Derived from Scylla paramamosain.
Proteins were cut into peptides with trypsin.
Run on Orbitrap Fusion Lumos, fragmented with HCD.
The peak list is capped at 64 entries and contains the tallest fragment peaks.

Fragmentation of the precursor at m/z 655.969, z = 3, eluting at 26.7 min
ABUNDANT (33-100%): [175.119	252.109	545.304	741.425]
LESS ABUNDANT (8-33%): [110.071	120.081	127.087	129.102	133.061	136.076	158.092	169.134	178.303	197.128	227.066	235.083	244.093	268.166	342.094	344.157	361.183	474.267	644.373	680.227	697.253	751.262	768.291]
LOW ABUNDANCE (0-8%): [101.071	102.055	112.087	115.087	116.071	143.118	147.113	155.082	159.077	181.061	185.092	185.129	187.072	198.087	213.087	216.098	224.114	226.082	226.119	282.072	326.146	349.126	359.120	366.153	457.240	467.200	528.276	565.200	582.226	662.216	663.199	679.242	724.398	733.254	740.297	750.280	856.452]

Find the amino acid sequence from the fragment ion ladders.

The precursor ion at m/z 655.969 carries charge 3+, so its neutral mass is 1964.885 Da.

From a start of water plus a proton (19.018), the y ions read from the C-terminal end:
y1 175.119: +156.101 = R
y 361.183: +186.064 = a gap that may be W, or A + D, or E + G (this step gives no order)
y 474.267: +113.084 = L/I
y 545.304: +71.037 = A
y 644.373: +99.069 = V
y 741.425: +97.052 = P
y 856.452: +115.027 = D
Final y -> MH+: 1109.44 = unidentified residues

In the b series, reading runs from the N-terminus and begins at a proton (1.007):
b2 252.109: +251.102 = a gap that may be H + N (this step gives no order)
b3 366.153: +114.044 = N
b4 467.200: +101.047 = T
b5 582.226: +115.026 = D
b6 697.253: +115.027 = D
b7 768.291: +71.038 = A

b 768.291 plus y 856.452 differs from the neutral mass plus two protons by 342.16 = unidentified residues

Combined: <251.102>NTDDA<342.16>DPVAL<186.064>R. These steps give only the mass of each gap. L stands for leucine or isoleucine, which have the same mass.

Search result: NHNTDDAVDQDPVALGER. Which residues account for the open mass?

NH weighs 251.102, for the gap of 251.102.
VDQ weighs 342.154, for the gap of 342.16.
GE weighs 186.064, for the gap of 186.064.
Its calculated mass is 1964.882 Da, and the precursor gives 1964.885.

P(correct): 0.99
Marked peaks: 101.071 immonium Q, 102.055 immonium E, 110.071 immonium H, 112.087 immonium R-17, 158.092 y1-17, 159.077 internal DA-28, 169.134 internal PV-28, 175.119 y1, 185.092 internal DP-28, 185.129 internal AL, 187.072 internal DA, 197.128 internal PV, 198.087 internal NT-18, 213.087 internal DP, 216.098 internal NT, 224.114 a2, 235.083 b2-17, 244.093 internal DQ, 252.109 b2, 268.166 internal PVA, 344.157 y3-17, 349.126 b6^2+, 359.120 internal DQD, 361.183 y3, 366.153 b3, 457.240 y4-17, 467.200 b4, 474.267 y4, 528.276 y5-17, 545.304 y5, 565.200 b5-17, 582.226 b5, 644.373 y6, 679.242 b6-18, 680.227 b6-17, 697.253 b6, 724.398 y7-17, 740.297 a7, 741.425 y7, 750.280 b7-18, 751.262 b7-17, 768.291 b7, 856.452 y8